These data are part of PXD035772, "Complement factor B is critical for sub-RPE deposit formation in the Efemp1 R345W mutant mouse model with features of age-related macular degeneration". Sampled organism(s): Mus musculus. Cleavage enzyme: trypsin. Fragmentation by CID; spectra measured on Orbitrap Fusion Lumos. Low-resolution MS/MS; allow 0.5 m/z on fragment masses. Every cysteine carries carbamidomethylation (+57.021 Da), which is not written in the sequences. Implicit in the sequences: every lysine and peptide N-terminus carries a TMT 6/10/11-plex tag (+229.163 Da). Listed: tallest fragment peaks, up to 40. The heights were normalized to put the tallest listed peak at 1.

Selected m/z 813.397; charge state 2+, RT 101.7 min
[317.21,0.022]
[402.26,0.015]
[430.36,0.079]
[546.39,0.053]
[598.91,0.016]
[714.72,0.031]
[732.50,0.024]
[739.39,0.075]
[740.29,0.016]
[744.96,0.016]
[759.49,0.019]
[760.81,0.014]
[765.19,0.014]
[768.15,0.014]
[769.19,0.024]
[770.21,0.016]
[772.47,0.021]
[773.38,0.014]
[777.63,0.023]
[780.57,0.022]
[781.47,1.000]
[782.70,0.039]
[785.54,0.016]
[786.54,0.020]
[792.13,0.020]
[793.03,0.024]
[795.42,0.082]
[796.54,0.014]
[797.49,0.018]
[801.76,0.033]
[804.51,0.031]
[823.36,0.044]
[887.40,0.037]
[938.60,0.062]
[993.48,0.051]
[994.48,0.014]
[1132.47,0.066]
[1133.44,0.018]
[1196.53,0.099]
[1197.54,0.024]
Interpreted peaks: {"y6": 887.40, "y9 +PPD": 1196.53, "b1 +S": 317.21, "b2 +L": 430.36, "b5 +PPD": 739.39, "a2": 402.26, "precursor-H2O²⁺": 804.51, "y9+i": 1197.54}
ID: SLPPDM(+15.99)YECLR
How sure: uncertain, 50%
Other candidates: none of these, uncertain, 50%
Neutral mass: 1624.779 Da